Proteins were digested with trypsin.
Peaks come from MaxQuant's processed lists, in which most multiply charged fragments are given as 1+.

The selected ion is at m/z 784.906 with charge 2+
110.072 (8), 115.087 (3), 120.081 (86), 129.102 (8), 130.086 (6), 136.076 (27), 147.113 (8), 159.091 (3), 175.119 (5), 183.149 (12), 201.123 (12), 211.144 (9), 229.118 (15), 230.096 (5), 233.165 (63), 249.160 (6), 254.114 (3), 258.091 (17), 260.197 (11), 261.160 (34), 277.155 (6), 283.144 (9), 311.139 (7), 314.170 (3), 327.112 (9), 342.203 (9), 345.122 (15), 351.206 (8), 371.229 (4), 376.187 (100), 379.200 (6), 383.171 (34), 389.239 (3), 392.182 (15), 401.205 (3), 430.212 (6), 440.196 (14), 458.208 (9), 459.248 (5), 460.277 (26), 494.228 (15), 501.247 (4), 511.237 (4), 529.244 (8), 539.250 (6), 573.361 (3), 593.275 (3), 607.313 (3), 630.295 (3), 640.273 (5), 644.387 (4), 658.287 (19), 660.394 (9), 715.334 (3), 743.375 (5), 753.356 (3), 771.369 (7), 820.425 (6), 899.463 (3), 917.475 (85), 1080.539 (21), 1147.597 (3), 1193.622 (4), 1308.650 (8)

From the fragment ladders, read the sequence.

Precursor m/z = 784.906, charge = 2+, neutral mass = 1567.797 Da.

Stepping through the y ions from the C-terminus, beginning from water plus a proton (19.018):
y1 147.113: +128.095 = K
y2 260.197: +113.084 = L/I
y3 389.239: +129.042 = E
y4 460.277: +71.038 = A
y5 573.361: +113.084 = L/I
y6 660.394: +87.033 = S
y7 820.425: +160.031 = C(+57.02)
y8 917.475: +97.050 = P
y9 1080.539: +163.064 = Y
y10 1193.622: +113.083 = L/I
y11 1308.650: +115.028 = D
What remains between the final y ion and the whole peptide (MH+)? 260.15 = possibly F + L/I (order not shown)

b fragments, read from the N-terminus, starting with one proton (1.007):
b2 261.160: +260.153 = possibly F + L/I (order not shown)
b3 376.187: +115.027 = D

Result: [gap 260.153]DLYPC(cam)SLAELK, incomplete where a mass is shown. Mass does not tell L from I, so L stands for either.

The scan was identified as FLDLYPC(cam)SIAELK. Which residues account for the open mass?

260.153 Da is FL, whose residues add up to 260.152.
Total: 1567.796 Da calculated, 1567.797 Da from the precursor.

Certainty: 99%
Fragment ions: 147.113 is y1, 260.197 is y2, 389.239 is y3, 460.277 is y4, 573.361 is y5, 660.394 is y6, 820.425 is y7, 917.475 is y8, 1080.539 is y9, 1193.622 is y10, 1308.650 is y11, 261.160 is b2, 376.187 is b3, 129.102 is y1-18, 130.086 is y1-17, 371.229 is y3-18, 899.463 is y8-18, 233.165 is a2, 201.123 is int. SI, 229.118 is int. LD, 230.096 is int. PC(cam)-28, 249.160 is int. LY-28, 258.091 is int. PC(cam), 277.155 is int. LY, 314.170 is int. IAE, 327.112 is int. PC(cam)S-18, 342.203 is int. LDL, 345.122 is int. PC(cam)S, 392.182 is int. DLY, 401.205 is int. SIAE, 458.208 is int. PC(cam)SI, 529.244 is int. PC(cam)SIA, 658.287 is int. PC(cam)SIAE, 120.081 is immonium F, 136.076 is immonium Y